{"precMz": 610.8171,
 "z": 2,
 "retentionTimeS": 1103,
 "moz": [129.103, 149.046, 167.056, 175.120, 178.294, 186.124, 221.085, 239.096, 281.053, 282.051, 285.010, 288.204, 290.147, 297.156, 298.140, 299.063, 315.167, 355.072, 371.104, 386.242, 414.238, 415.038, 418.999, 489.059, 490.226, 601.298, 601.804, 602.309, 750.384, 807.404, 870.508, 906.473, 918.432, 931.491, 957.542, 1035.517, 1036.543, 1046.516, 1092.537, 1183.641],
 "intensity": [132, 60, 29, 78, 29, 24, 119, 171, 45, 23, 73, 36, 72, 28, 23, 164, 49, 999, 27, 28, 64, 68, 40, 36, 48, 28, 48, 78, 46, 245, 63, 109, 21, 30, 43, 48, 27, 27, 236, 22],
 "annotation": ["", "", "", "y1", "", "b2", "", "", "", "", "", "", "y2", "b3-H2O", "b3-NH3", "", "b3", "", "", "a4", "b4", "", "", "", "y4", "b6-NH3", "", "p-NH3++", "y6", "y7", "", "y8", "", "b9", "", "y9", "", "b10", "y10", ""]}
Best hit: KGEVGFLAEDR - 0.99
Molecular formula: C53H85N15O18; Precursor mass error: -0.0 ppm; Share of listed intensity explained: 36%; Protein: DNA-binding protein SMUBP-2 (IGHMBP2, P38935); Protein's organism: Homo sapiens; Stretches of unproven order: F6-L7, A8-E9

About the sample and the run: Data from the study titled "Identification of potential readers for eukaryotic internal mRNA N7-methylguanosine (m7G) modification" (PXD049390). Derived from Homo sapiens. Recorded for this sample: strain: HepG2; material: cell lysate; extract: biotinylated RNA probe streptavidin pull-down; fraction: gel band 03. Digestion enzyme: trypsin. Measured on Orbitrap Fusion Lumos.